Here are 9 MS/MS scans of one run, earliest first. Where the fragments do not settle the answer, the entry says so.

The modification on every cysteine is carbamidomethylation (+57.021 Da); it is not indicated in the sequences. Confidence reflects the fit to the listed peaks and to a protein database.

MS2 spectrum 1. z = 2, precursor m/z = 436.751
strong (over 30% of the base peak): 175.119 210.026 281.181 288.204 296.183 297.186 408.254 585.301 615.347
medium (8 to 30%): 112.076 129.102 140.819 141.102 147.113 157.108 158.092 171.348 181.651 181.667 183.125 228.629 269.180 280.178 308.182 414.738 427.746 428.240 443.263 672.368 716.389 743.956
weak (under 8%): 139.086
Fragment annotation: 175.119 [y1 +R]; 288.204 [y2 +L]; 615.347 [y5 +PTE]; 308.182 [y5^2+]; 716.389 [y6 +T]; 228.629 [b4^2+]; 585.301 [b5 +E]; 157.108 [y1-H2O]; 158.092 [y1-NH3]; 427.746 [precursor-H2O^2+]; 428.240 [precursor-NH3^2+]
Candidate peptides:
1) RTPTELR [0.80]

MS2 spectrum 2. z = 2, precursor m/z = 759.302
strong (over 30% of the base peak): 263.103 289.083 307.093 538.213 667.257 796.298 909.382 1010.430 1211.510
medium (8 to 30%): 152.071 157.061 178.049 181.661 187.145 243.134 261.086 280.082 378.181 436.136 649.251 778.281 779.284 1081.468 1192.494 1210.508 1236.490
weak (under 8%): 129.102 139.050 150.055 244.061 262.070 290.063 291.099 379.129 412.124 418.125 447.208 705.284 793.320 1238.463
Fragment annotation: none
Candidate peptides: not identified

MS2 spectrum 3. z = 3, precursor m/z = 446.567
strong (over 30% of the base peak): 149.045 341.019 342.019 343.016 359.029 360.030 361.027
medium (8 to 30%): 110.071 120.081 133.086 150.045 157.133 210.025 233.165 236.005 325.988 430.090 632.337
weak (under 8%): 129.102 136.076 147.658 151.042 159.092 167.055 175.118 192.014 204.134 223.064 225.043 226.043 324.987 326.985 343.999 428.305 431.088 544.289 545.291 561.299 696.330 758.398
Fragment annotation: none
Candidate peptides: unidentified

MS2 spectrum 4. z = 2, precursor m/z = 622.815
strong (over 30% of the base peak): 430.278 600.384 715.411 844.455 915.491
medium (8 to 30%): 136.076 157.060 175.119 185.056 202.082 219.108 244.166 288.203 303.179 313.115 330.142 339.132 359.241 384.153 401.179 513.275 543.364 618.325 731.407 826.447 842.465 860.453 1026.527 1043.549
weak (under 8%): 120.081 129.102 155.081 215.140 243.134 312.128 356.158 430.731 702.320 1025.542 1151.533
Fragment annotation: 175.119 [y1 +R]; 288.203 [y2 +L]; 359.241 [y3 +A]; 731.407 [y7]; 356.158 [b4]; 339.132 [b4-NH3]
Candidate peptides:
1) NPGSASTSSPALR [0.75]

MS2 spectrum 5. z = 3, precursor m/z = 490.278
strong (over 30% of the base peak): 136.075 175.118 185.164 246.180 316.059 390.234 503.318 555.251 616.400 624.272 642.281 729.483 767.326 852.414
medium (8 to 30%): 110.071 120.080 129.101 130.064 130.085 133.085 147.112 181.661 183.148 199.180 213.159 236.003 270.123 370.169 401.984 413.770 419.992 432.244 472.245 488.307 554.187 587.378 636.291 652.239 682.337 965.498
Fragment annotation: none
Candidate peptides: unknown
A peptide near this m/z would explain some peaks: GRPEDSPLLIGSVK (3+), giving 147.112 [y1]; 246.180 [y2]; 390.234 [y4]; 503.318 [y5]; 555.251 [b5]; 616.400 [y6]; 642.281 [b6]; 729.483 [y7]

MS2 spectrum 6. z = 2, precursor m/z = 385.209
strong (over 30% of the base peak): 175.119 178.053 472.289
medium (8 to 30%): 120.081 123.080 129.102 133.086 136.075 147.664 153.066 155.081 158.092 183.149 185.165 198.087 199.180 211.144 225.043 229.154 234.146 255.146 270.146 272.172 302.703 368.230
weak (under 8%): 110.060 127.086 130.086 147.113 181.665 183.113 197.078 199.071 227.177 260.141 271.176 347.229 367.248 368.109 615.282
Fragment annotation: none
Candidate peptides: unidentified

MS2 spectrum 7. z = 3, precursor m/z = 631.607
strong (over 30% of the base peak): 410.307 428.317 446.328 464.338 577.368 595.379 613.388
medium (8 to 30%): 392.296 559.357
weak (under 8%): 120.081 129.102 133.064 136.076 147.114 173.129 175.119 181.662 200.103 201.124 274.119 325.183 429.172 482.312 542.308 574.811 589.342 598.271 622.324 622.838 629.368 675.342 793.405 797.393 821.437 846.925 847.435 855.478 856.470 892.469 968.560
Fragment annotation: none
Candidate peptides: unidentified

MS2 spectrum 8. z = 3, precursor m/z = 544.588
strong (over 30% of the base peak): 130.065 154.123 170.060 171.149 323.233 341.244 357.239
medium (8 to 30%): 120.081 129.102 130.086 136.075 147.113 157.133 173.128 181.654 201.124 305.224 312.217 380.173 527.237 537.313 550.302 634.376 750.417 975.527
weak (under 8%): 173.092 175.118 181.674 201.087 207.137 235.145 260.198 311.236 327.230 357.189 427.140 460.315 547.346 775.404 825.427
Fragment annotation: none
Candidate peptides: unidentified

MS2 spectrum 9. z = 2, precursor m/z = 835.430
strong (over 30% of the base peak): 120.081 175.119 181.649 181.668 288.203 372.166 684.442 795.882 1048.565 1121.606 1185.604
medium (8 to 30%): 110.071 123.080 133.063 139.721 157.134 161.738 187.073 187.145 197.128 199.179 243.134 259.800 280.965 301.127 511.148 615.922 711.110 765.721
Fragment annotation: 175.119 [y1 +R]; 288.203 [y2 +L]; 1185.604 [y9]; 301.127 [b2 +WN]; 372.166 [b3 +A]; 1121.606 [y9-CH4SO]
Candidate peptides:
1) WNALPEWPQM[Oxidation]LLR [0.75]

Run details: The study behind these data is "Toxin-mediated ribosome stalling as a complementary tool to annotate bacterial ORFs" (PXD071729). Sample source (organism): Mycobacterium tuberculosis H37Rv. Proteins were digested with trypsin. The data come from Orbitrap Eclipse.